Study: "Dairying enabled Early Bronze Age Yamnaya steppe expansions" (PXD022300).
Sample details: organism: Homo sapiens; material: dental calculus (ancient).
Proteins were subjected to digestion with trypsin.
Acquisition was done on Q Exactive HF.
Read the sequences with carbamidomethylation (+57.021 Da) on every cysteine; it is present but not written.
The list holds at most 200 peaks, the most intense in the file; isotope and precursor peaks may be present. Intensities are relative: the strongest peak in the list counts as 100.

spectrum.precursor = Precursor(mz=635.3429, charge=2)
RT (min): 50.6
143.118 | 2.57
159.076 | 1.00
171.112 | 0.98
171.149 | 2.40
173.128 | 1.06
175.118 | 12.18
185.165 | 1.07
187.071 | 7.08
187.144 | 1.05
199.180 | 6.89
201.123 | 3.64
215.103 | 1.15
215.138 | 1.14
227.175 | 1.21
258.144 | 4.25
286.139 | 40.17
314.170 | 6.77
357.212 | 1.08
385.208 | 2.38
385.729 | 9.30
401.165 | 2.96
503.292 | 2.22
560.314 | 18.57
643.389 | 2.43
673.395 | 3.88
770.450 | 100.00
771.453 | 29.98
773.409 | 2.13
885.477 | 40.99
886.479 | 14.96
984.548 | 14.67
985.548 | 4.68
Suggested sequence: ADVVDPLGGASIR [99%]
Modifications: none; Calculated monoisotopic mass: 1268.6725 Da; Matched intensity: 94%; Bonds covered: 8 of 12; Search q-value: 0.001; Observed mass: 1268.671 Da; Order taken from the database: A1-D2, G9-I12
Peak labels:
175.118  y1
503.292  y5
560.314  y6
673.395  y7
770.450  y8
385.729  y8++
885.477  y9
984.548  y10
187.071  b2
286.139  b3
385.208  b4
159.076  a2
258.144  a3
357.212  a4
143.118  int(LG-CO)
171.112  int(LG)
173.128  int(SI-CO)
201.123  int(SI)
215.103  int(DV)
314.170  int(DVV)
771.453  y8 isotope
886.479  y9 isotope
985.548  y10 isotope